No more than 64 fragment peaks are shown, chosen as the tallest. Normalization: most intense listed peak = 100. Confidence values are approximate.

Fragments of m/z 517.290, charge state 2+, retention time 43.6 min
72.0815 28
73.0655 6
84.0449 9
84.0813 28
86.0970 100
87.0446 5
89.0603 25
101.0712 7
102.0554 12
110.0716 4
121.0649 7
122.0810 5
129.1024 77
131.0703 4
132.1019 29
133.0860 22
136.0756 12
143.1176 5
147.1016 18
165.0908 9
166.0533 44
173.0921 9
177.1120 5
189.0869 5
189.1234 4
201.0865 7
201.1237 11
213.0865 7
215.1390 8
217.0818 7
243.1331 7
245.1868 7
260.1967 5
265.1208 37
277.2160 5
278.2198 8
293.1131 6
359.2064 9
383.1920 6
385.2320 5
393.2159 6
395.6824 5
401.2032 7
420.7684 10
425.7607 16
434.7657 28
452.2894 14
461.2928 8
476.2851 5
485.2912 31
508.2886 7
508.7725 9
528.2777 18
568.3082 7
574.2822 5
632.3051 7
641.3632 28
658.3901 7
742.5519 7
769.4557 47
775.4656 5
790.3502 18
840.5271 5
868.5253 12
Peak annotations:
y(1) 166.0533
y(2) 265.1208
y(3) 393.2159
b(4) 528.2777
b(5) 641.3632
b(6) 769.4557
b(6)²⁺ 385.2320
b(7) 868.5253
b(7)²⁺ 434.7657
y(2)-CH4SO 201.1237
b(7)-H2O²⁺ 425.7607
a(7) 840.5271
precursor-CH4SO²⁺ 485.2912
precursor-H2O²⁺ 508.2886
precursor-NH3²⁺ 508.7725
int(EI-CO) 215.1390
int(EI) 243.1331
immonium V 72.0815
immonium E-H2O 84.0449
immonium K-NH3 84.0813
immonium L/I 86.0970
immonium E 102.0554
Assignment: REIELKVM[Oxidation]
Confidence in the match: 75%
Lower-ranked matches: LREEIKVM[Oxidation] (prob. 25%)
More than one sequence is compatible with the scan.
Neutral mass: 1032.565 Da

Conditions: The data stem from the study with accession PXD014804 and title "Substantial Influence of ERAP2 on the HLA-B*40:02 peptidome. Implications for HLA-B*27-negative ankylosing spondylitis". Sampled organism(s): Homo sapiens. Experimental condition: strain: HMy2.C1R transfected with HLA-B*40:02; material: B lymphoblastoid cells; extract: HLA class I-bound peptides (W6/32 immunoaffinity, acid elution). Protease digestion: not performed. Instrument: Q Exactive; fragmentation: HCD.